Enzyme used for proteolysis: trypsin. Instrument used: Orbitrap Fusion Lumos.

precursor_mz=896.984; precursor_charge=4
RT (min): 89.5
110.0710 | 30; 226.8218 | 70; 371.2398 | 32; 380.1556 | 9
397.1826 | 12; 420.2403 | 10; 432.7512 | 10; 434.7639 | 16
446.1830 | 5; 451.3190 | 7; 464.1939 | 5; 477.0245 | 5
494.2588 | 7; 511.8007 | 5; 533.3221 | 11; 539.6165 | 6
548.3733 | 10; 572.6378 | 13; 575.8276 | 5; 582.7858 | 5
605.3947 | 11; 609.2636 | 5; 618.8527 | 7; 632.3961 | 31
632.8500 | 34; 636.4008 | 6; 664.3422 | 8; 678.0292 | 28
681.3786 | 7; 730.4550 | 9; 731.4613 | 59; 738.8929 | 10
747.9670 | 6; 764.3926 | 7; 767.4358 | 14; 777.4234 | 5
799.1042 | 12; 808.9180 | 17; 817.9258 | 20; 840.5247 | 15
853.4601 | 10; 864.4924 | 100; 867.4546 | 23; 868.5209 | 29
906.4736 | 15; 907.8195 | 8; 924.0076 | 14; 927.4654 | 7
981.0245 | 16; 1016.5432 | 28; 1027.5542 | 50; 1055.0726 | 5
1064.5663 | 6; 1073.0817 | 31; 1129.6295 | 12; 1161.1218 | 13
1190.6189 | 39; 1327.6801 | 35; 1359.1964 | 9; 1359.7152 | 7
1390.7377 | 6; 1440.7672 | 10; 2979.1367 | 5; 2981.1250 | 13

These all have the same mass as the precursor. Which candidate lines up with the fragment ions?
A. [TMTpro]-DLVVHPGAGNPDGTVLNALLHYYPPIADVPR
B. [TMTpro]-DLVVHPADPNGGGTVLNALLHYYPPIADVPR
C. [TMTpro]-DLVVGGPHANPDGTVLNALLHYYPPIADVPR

A, sequence [TMTpro]-DLVVHPGAGNPDGTVLNALLHYYPPIADVPR.

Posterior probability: 99%
Peak assignments:
Imm-H: 110.0710
y3: 371.2398
internal PGAGN: 397.1826
b1: 420.2403
y8^2: 432.7512
b5^2: 434.7639
internal HYY: 464.1939
internal PPIAD: 494.2588
b7^2: 511.8007
b2: 533.3221
b9^2: 575.8276
b3: 632.3961
b10^2: 632.8500
y11^2: 664.3422
b11^2: 681.3786
b4: 731.4613
b12^2: 738.8929
y7: 767.4358
y13^2: 777.4234
b21^3: 799.1042
b14-18^2: 808.9180
b14^2: 817.9258
a5: 840.5247
b22^3: 853.4601
y8: 864.4924
b15^2: 867.4546
b5: 868.5209
y26^3: 906.4736
b23^3: 907.8195
b16^2: 924.0076
b17^2: 981.0245
b18^2: 1016.5432
y9: 1027.5542
y19^2: 1055.0726
b19-17^2: 1064.5663
b19^2: 1073.0817
b20^2: 1129.6295
y21^2: 1161.1218
y10: 1190.6189
y11: 1327.6801
y26^2: 1359.1964
y12: 1440.7672